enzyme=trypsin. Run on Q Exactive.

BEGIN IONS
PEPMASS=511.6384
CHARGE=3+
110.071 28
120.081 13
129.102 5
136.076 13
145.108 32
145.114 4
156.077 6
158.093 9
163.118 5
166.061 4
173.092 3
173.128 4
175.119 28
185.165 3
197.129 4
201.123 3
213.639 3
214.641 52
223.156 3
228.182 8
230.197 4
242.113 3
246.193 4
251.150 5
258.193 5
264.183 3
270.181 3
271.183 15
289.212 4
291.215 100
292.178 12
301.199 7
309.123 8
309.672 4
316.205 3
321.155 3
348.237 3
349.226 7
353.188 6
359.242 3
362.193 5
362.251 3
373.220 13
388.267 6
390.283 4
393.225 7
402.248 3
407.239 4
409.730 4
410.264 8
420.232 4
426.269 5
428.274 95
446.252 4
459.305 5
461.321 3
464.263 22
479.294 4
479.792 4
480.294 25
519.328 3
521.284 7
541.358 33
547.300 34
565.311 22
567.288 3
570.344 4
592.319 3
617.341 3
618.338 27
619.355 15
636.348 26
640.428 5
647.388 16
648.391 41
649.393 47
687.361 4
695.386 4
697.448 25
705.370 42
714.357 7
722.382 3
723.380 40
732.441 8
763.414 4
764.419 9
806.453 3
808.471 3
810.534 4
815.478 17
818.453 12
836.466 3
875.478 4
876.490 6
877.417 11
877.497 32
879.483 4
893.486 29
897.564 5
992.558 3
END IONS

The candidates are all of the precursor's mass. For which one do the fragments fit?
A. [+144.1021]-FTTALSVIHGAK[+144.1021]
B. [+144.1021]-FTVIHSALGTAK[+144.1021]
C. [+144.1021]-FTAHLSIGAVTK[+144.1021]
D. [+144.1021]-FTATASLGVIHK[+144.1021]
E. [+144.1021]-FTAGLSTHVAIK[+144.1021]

Select D ([+144.1021]-FTATASLGVIHK[+144.1021]).

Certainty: confident, 99%
Peak assignments:
291.215: y1
428.274: y2
214.641: y2++
705.370: b6-H2O
723.380: b6
547.300: b4-H2O
541.358: y3
145.108: whole tag
893.486: b8
110.071: Imm-H
618.338: b5-H2O
636.348: b5
697.448: y5
565.311: b4
464.263: b3
271.183: y3++
120.081: Imm-F
818.453: b7-H2O
292.178: b1
410.264: y2-H2O
393.225: b2
349.226: y5++
640.428: y4
251.150: internal IH
897.564: y7
446.252: b3-H2O
695.386: a6
810.534: y6
173.128: internal SL-CO
875.478: b8-H2O
407.239: internal GVIH
223.156: internal IH-CO
173.092: internal TA
836.466: b7
264.183: a1
992.558: b9
201.123: internal SL
270.181: internal LGV
808.471: a7